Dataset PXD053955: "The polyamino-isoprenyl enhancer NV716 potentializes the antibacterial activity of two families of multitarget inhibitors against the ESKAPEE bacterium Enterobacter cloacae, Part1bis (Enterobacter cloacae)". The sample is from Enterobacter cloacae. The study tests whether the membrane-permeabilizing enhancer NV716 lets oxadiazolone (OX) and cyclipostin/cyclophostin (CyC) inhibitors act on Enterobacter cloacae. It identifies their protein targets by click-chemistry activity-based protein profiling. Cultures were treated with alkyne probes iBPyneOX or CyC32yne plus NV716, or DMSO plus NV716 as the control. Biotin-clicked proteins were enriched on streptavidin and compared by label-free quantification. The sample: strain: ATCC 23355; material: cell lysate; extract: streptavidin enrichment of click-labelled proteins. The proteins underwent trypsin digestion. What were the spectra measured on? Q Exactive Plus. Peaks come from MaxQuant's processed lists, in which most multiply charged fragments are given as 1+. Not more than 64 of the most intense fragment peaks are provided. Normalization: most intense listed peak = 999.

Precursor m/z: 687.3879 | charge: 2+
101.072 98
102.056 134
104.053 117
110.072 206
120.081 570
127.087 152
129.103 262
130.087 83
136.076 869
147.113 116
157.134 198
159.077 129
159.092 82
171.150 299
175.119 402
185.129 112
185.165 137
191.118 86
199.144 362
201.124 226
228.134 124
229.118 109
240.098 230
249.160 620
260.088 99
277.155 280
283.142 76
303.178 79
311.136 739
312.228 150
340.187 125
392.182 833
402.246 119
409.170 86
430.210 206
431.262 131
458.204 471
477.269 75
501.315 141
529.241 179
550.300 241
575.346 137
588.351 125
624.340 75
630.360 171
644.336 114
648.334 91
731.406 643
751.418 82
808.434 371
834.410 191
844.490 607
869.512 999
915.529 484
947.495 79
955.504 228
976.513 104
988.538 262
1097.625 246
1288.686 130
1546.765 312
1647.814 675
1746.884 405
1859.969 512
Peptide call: YIDIPELVANVK
Est. probability: 90%
Modifications: none
Formula: C64H104N14O19
Calculated monoisotopic mass: 1372.7602 Da
Intensity explained: 28%
Cleavages seen: 5 of 11
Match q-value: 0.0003
Interpreted peaks:
869.51 y8
136.08 imm. Y
392.18 b3
249.16 a2
277.16 b2
129.10 y1-H2O
1097.63 y10
102.06 imm. E
431.26 y4
340.19 internal-IPE
147.11 y1
130.09 y1-NH3
624.34 internal-PELVAN